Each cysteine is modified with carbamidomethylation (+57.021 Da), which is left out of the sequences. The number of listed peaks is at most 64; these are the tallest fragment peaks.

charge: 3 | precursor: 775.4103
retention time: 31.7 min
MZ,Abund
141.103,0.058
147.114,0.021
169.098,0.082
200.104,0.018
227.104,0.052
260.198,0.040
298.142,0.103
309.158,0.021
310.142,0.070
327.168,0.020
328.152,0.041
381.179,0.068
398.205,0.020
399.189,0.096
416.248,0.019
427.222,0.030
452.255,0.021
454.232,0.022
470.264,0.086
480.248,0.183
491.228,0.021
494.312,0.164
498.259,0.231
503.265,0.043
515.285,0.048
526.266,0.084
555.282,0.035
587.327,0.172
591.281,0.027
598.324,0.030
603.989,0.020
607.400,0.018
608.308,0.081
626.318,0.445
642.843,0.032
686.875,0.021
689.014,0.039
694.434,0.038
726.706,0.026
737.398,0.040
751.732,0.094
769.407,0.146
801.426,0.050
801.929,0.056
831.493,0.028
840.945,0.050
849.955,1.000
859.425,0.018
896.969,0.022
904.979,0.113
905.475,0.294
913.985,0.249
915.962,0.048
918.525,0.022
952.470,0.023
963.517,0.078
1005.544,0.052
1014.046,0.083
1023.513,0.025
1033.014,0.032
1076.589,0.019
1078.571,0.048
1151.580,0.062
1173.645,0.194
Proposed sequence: APETVQPGATAQPASSHSLPHIK
ID confidence: confident, 99%
PTMs: none
Formula: C101H162N30O33
Explained intensity: 94%
Backbone bonds with an ion: 20 of 22
Organism: Homo sapiens
Neutral mass: 2323.209 Da
Ion assignments:
a2 141.10
y1 147.11
b2 169.10
AQ internal 200.10
PE internal 227.10
y2 260.20
b3 298.14
PET-H2O internal 310.14
PGAT internal 327.17
PET internal 328.15
b4-H2O 381.18
TAQP internal 398.21
b4 399.19
y7^2 416.25
PETV internal 427.22
a5 470.26
b5-H2O 480.25
y4 494.31
b5 498.26
PGATAQ internal 526.27
PETVQ internal 555.28
y11^2 587.33
a6 598.32
y5 607.40
b6-H2O 608.31
b6 626.32
y12-NH3^2 642.84
y13^2 686.88
y6 694.43
y14^2 737.40
y22^3 751.73
precursor-H2O^3 769.41
y16^2 801.43
y16^2+i 801.93
y7 831.49
y17-H2O^2 840.95
y17^2 849.96
b18^2 859.43
y18-H2O^2 904.98
y18-NH3^2 905.48
y18^2 913.99
b19^2 915.96
y8 918.53
b10 952.47
y19^2 963.52
y9 1005.54
y20^2 1014.05
b11 1023.51
b21^2 1033.01
y10 1076.59
y21^2 1078.57
b12 1151.58
y11 1173.65

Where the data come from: The biological source of the sample is Homo sapiens. The proteins underwent trypsin digestion. The experiment used HCD for fragmentation.